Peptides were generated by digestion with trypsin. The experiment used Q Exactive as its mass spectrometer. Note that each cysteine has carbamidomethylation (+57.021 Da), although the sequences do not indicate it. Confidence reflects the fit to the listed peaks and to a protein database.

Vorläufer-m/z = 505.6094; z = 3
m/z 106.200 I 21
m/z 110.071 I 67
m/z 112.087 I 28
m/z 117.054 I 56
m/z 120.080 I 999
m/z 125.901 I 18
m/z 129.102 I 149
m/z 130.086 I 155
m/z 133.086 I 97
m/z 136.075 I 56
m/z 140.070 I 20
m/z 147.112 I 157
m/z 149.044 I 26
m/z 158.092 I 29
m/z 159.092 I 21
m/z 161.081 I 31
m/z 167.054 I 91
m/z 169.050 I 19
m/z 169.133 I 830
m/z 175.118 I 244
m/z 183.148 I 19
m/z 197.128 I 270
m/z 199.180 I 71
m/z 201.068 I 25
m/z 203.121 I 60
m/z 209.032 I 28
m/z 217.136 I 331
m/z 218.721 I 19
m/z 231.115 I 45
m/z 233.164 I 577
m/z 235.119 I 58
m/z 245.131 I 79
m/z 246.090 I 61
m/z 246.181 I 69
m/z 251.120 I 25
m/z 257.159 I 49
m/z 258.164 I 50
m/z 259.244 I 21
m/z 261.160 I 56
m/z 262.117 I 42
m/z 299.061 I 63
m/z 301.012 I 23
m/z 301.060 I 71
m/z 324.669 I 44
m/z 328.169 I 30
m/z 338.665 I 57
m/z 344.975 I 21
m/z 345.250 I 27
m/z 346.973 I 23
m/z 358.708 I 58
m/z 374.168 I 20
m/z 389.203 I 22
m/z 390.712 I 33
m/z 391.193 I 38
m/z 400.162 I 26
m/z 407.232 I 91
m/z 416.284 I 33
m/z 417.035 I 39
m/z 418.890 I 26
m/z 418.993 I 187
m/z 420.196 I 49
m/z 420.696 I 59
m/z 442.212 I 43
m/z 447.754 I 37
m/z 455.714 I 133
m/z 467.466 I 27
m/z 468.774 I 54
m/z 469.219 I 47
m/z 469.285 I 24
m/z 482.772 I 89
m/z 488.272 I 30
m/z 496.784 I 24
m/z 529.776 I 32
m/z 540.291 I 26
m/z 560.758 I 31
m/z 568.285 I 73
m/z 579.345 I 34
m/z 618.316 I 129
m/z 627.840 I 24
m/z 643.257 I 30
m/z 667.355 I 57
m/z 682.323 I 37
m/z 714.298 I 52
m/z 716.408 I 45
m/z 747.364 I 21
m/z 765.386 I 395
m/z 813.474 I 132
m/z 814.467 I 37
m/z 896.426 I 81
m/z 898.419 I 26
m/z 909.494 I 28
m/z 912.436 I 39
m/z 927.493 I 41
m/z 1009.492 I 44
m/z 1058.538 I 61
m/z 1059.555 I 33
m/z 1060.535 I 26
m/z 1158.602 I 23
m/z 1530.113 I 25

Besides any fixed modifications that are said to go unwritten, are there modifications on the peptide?
None.

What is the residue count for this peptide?
The peptide is 13 residues long.

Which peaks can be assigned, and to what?
110.07 = immonium H | 120.08 = immonium F | 129.10 = y1-H2O | 130.09 = y1-NH3 | 136.08 = immonium Y | 147.11 = y1 | 233.16 = a2 | 246.18 = y2 | 261.16 = b2 | 328.17 = internal-PVM | 345.25 = y3 | 358.71 = y6++ | 407.23 = y7++ | 416.28 = y4 | 418.89 = y11+++ | 442.21 = internal-PVMN | 469.22 = internal-PHYA | 529.78 = y9++ | 568.29 = internal-PHYAV | 579.35 = y5 | 627.84 = y11++ | 667.36 = internal-PHYAVV | 716.41 = y6 | 813.47 = y7 | 927.49 = y8 | 1058.54 = y9

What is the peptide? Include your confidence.
FLPVMNPHYAVVK
Confidence: 99%